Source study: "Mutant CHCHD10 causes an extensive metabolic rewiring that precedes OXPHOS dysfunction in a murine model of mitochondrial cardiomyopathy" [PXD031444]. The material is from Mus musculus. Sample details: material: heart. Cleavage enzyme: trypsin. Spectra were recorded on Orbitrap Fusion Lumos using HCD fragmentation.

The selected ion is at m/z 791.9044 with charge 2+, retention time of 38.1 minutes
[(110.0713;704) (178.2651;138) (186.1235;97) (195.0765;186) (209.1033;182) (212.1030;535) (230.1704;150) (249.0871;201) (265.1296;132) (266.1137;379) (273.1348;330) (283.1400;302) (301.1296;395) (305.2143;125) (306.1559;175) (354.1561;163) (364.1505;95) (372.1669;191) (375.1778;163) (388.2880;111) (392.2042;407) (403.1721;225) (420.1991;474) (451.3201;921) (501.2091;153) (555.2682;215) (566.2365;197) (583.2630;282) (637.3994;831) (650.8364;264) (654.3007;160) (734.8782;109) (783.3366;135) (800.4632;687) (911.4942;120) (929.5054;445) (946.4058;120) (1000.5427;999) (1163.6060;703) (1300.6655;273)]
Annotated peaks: 1000.5427: y5, 451.3201: y1, 637.3994: y2, 110.0713: immonium H, 1163.6060: y6, 800.4632: y3, 212.1030: b2, 420.1991: b4, 929.5054: y4, 392.2042: a4, 301.1296: HY internal, 266.1137: b3-17, 273.1348: HY-28 internal, 283.1400: b3, 583.2630: b5, 1300.6655: y7, 650.8364: y7^2, 403.1721: b4-17, 555.2682: a5, 566.2365: b5-17, 372.1669: AHY internal, 195.0765: b2-17, 209.1033: AH internal, 306.1559: PAH internal, 654.3007: b6, 501.2091: HYAE internal, 783.3366: b7, 265.1296: b3-18, 305.2143: intact tag, 911.4942: y4-18, 946.4058: b8, 734.8782: y9^2, 364.1505: YAE internal
Proposed sequence: NPAHYAEYWK(tmtpro) (99%)
Elemental formula: C69[13C]7H104N16[15N]2O19 | Monoisotopic mass: 1581.7901 Da | Matched intensity: 92% | Protein's organism: Mus musculus | Neutral mass: 1581.794 Da